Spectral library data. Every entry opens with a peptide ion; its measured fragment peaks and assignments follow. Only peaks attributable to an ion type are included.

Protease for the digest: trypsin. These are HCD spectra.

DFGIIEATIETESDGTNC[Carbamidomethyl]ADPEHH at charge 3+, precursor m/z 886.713
pic 143.118 / 95 int(GI-CO)
pic 156.077 / 104 y_1+
pic 171.113 / 64 int(GI)
pic 215.139 / 149 int(TI)
pic 235.108 / 659 a_2+
pic 243.134 / 182 int(IE)
pic 263.102 / 523 b_2+
pic 275.124 / 119 y_2-H2O+
pic 284.124 / 52 int(ADP)
pic 293.138 / 65 y_2+
pic 320.124 / 999 b_3+
pic 405.214 / 189 a_4+
pic 415.221 / 131 int(IEAT)
pic 433.210 / 224 b_4+
pic 519.230 / 785 y_4+
pic 634.261 / 132 y_5+
pic 705.296 / 64 y_6+
pic 865.326 / 110 y_7+
pic 979.370 / 54 y_8+
pic 1137.423 / 203 y_10+
pic 1252.472 / 123 y_11+
pic 1339.502 / 277 y_12+
pic 1468.538 / 130 y_13+
pic 1569.586 / 249 y_14+
pic 1698.636 / 166 y_15+
Match probability: 99%